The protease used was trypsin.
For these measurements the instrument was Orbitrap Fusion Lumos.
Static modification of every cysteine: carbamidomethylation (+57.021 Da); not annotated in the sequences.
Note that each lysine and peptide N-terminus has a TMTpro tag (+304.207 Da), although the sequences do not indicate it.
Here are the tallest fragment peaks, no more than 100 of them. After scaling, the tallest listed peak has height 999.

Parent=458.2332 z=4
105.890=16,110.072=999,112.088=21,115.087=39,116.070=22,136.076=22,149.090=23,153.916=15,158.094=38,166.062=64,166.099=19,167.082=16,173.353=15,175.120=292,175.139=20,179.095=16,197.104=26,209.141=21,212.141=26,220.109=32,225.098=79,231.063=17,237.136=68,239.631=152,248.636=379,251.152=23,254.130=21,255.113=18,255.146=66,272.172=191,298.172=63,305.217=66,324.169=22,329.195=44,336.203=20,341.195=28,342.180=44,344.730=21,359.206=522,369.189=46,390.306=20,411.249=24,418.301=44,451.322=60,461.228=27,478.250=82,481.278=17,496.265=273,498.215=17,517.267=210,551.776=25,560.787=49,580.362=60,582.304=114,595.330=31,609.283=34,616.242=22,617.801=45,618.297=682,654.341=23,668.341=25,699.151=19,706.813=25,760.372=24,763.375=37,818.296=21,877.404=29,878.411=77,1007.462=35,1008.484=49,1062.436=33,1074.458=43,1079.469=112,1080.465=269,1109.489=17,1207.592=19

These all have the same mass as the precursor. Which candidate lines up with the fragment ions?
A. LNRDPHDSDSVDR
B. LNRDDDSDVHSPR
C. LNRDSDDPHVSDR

B, peptide LNRDDDSDVHSPR. Matching the b and y ions to the spectrum gives 4 for A, 13 for B and 5 for C.

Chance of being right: 99%
Peak assignments:
- y1+, 175.120
- y2+, 272.172
- y3+, 359.206
- y4+, 496.265
- y4++, 248.636
- y5+, 595.330
- y5++, 298.172
- y12++, 706.813
- b1+, 418.301
- b3++, 344.730
- b6++, 517.267
- b7++, 560.787
- b8++, 618.297
- y1-NH3+, 158.094
- y2-NH3+, 255.146
- y3-H2O+, 341.195
- y3-NH3+, 342.180
- y4-H2O+, 478.250
- y4-H2O++, 239.631
- b7-H2O++, 551.776
- a1+, 390.306
- internal HS-CO, 197.104
- internal VH-CO, 209.141
- internal HS, 225.098
- internal DD, 231.063
- internal VH, 237.136
- internal VHS, 324.169
- Imm-H, 110.072
- Imm-R-NH3, 112.088
- tag ion, 305.217